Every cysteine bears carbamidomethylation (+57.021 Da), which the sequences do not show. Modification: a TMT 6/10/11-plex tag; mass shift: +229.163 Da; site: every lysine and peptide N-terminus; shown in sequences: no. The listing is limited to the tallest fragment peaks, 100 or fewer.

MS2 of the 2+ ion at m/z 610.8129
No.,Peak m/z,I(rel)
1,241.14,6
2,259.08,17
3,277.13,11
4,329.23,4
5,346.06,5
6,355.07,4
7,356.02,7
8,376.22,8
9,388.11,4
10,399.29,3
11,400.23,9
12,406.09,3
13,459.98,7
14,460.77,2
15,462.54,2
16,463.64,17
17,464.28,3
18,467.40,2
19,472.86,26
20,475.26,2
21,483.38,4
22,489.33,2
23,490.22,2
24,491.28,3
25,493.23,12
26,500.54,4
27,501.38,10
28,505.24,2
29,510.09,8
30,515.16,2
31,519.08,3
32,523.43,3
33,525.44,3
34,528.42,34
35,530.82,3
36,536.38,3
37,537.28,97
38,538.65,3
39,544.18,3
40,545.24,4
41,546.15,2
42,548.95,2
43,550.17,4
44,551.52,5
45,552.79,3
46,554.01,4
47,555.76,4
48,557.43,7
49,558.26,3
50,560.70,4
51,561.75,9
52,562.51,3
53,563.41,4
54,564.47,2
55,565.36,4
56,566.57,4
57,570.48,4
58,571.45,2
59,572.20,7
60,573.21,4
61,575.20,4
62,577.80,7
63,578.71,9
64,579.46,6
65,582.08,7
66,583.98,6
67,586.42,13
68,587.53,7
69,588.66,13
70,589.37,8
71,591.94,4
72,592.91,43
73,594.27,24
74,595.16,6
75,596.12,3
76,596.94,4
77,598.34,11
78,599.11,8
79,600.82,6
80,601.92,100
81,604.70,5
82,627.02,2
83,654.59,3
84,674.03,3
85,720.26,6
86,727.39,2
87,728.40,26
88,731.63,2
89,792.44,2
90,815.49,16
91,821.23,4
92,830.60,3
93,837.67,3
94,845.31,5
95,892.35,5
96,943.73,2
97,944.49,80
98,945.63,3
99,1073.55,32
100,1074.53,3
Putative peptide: VATLNSEEE (near certain)
Backbone bonds with an ion: 7 of 8; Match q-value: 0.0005; Protein's organism: Rattus norvegicus; Observed mass: 1219.611 Da; Residues the ladder does not order: L4-N5
Fragment annotation: y2 = 277.13 | y3 = 406.09 | y4 = 493.23 | y6 = 720.26 | y8 = 892.35 | b1 = 329.23 | b2 = 400.23 | b3 = 501.38 | b5 = 728.40 | b6 = 815.49 | b7 = 944.49 | b8 = 1073.55 | y2-H2O = 259.08 | y3-H2O = 388.11 | b3-H2O = 483.38 | a4 = 586.42 | precursor-H2O++ = 601.92 | b7 iso1 = 945.63 | b8 iso1 = 1074.53

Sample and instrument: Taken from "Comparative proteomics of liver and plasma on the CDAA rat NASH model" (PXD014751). The sample was taken from Rattus norvegicus. Recorded for this sample: strain: Han Wistar (RjHan:WI); time: 12 weeks on diet; diet: CDAA and CSAA animals mixed in one TMT plex. Digest: trypsin. Run on Orbitrap Fusion Lumos, fragmented with CID. Low-resolution MS/MS; allow 0.5 m/z on fragment masses.